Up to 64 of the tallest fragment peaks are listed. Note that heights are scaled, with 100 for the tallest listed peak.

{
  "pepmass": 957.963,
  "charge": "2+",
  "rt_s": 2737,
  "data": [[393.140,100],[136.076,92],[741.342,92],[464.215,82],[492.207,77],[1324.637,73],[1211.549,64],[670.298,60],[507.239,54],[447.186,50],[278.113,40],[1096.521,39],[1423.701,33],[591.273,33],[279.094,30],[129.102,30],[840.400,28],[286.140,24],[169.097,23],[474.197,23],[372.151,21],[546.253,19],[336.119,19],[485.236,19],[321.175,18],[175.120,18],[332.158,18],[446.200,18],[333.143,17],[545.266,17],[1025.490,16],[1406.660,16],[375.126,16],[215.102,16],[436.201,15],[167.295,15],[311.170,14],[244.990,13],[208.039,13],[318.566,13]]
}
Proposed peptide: GGYDVVIDANAVAYADSSK 99%
Chemical formula: C83H127N21O31; Theoretical neutral mass: 1913.9007 Da; Intensity explained: 79%; Bond coverage: 13 of 18
Fragment annotation:
129.102,y(1)-H2O
136.076,immonium Y
215.102,internal DV
278.113,b(3)
279.094,internal YD
321.175,y(3)
336.119,internal GYD
372.151,internal DANA
375.126,b(4)-H2O
393.140,b(4)
436.201,y(4)
464.215,a(5)
474.197,b(5)-H2O
492.207,b(5)
507.239,y(5)
591.273,b(6)
670.298,y(6)
741.342,y(7)
840.400,y(8)
1025.490,y(10)
1096.521,y(11)
1211.549,y(12)
1324.637,y(13)
1406.660,y(14)-NH3
1423.701,y(14)

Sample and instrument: Proteins were digested with trypsin. Instrument: Q Exactive; fragmentation: HCD.